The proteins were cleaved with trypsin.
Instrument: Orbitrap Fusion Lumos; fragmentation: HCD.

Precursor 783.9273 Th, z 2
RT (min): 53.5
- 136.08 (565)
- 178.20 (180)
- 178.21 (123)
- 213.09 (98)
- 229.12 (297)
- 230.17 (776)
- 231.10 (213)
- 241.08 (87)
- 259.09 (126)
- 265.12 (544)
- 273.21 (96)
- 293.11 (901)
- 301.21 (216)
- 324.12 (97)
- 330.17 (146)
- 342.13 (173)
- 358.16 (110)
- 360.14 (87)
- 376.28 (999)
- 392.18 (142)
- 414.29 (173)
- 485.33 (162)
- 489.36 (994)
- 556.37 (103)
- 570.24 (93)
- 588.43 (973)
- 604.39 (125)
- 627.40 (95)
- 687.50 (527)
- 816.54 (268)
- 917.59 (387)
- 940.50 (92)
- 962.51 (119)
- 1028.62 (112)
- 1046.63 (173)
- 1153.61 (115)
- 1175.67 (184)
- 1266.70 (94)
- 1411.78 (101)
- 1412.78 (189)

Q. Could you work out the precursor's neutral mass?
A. 1565.840 Da [(m/z − 1.00728) × 2].

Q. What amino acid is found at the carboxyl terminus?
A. K (lysine).

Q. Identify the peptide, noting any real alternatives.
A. YEVEETEVVIK[+229.1629]
Reliability: firm
Could also be: none

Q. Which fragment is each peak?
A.
376.28 y1
489.36 y2
588.43 y3
687.50 y4
816.54 y5
917.59 y6
1046.63 y7
1175.67 y8
293.11 b2
392.18 b3
1028.62 y7-H2O
265.12 a2
213.09 int ET-H2O
229.12 int EV
231.10 int ET
241.08 int EE-H2O
259.09 int EE
330.17 int TEV
342.13 int EET-H2O
358.16 int EVE
360.14 int EET
136.08 Imm-Y
230.17 intact tag

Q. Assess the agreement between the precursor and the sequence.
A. Since the calculated m/z is 783.9268, the error works out to +0.6 ppm.

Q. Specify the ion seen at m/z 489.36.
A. The peak at m/z 489.36 is y2: the last 2 residues (IK), charge 1+.

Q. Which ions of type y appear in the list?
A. y1, y2, y3, y4, y5, y6, y7 and y8.